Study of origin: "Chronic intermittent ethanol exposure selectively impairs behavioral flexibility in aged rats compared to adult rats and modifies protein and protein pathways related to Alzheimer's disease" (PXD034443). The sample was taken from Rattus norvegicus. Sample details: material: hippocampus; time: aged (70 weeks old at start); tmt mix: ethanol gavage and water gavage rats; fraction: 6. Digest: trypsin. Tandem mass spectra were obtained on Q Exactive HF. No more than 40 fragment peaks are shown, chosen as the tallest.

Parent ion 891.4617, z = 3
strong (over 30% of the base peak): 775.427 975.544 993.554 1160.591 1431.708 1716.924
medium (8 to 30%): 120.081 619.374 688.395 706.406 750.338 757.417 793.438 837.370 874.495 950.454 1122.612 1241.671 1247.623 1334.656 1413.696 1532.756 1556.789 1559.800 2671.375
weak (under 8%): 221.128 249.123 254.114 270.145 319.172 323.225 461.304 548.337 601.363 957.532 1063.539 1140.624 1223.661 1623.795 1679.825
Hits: {"(tmtpro)-GVSASSVTFTPSSPLLSSSQEGSR": "99%"}
Formula: C107[13C]7H187N29[15N]2O42
Precursor error: +0.3 ppm
Explained intensity: 79%
Cleavages seen: 16 of 23
Protein match: ARF GTPase-activating protein GIT1 (Git1, Q9Z272)
Residues: 568-591
Neutral mass: 2671.363 Da
Stretches of unproven order: G1-V2, V7-T8, S18-E21, G22-R24
Marked peaks: immonium F = 120.08, internal-TF-CO = 221.13, internal-TF = 249.12, y3 = 319.17, b2 = 461.30, b3 = 548.34, b4-H2O = 601.36, b4 = 619.37, b5-H2O = 688.40, b5 = 706.41, y7 = 750.34, b6-H2O = 775.43, b6 = 793.44, y8 = 837.37, b7-H2O = 874.50, y9 = 950.45, b8-H2O = 975.54, b8 = 993.55, y10 = 1063.54, b9-H2O = 1122.61, b9 = 1140.62, y11 = 1160.59, b10-H2O = 1223.66, b10 = 1241.67, y12 = 1247.62, y13 = 1334.66, y14-H2O = 1413.70, y14 = 1431.71, y15 = 1532.76, y16 = 1679.83